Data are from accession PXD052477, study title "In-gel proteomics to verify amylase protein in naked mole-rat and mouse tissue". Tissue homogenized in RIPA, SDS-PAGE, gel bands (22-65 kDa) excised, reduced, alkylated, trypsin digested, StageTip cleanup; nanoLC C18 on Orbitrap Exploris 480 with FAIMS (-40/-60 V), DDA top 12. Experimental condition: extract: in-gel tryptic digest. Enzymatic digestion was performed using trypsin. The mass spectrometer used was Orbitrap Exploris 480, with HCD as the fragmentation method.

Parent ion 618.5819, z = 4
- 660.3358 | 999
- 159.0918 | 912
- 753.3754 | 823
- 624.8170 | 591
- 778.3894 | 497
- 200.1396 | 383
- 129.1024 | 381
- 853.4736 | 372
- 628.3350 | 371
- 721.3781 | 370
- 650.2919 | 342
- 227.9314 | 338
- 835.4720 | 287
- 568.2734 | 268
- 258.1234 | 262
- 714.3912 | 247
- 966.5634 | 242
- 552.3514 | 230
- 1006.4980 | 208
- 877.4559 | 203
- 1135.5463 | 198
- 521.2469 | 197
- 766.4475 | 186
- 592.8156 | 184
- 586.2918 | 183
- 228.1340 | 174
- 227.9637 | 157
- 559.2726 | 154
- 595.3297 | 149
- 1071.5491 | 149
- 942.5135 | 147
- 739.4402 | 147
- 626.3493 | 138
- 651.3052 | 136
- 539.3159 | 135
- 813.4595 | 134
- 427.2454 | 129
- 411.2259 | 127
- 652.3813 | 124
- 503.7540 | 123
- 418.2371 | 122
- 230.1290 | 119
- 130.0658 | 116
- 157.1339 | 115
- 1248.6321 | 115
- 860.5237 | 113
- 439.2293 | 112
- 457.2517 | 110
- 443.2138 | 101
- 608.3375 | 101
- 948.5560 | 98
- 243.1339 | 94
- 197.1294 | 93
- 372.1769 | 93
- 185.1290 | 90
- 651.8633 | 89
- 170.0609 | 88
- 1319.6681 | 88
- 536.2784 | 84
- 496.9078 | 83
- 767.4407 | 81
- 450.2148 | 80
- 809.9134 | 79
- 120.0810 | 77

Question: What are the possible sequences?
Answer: NIKPVVDSLWALEEVKEAM[Oxidation]QR (0.99)

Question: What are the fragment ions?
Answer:
157.1339  int(AL-CO)
159.0918  immonium W
185.1290  int(AL)
197.1294  int(PV)
200.1396  a(2)
228.1340  b(2)
230.1290  int(WA-CO)
243.1339  int(LE)
258.1234  int(WA)
372.1769  int(LEE)
411.2259  int(PVVD)
418.2371  b(8)-H2O²⁺
427.2454  b(8)²⁺
439.2293  y(7)²⁺
443.2138  int(ALEE)
450.2148  y(3)
457.2517  y(4)-CH4SO
503.7540  y(8)²⁺
521.2469  y(4)
536.2784  y(9)-CH4SO²⁺
552.3514  b(5)
559.2726  y(9)-H2O²⁺
568.2734  y(9)²⁺
586.2918  y(5)-CH4SO
592.8156  y(10)-CH4SO²⁺
624.8170  y(10)²⁺
628.3350  y(11)-CH4SO²⁺
650.2919  y(5)
660.3358  y(11)²⁺
714.3912  y(6)-CH4SO
721.3781  y(12)-CH4SO²⁺
753.3754  y(12)²⁺
766.4475  b(7)
778.3894  y(6)
809.9134  y(13)²⁺
813.4595  y(7)-CH4SO
835.4720  b(8)-H2O
853.4736  b(8)
877.4559  y(7)
948.5560  b(9)-H2O
966.5634  b(9)
1006.4980  y(8)
1071.5491  y(9)-CH4SO
1135.5463  y(9)
1248.6321  y(10)
1319.6681  y(11)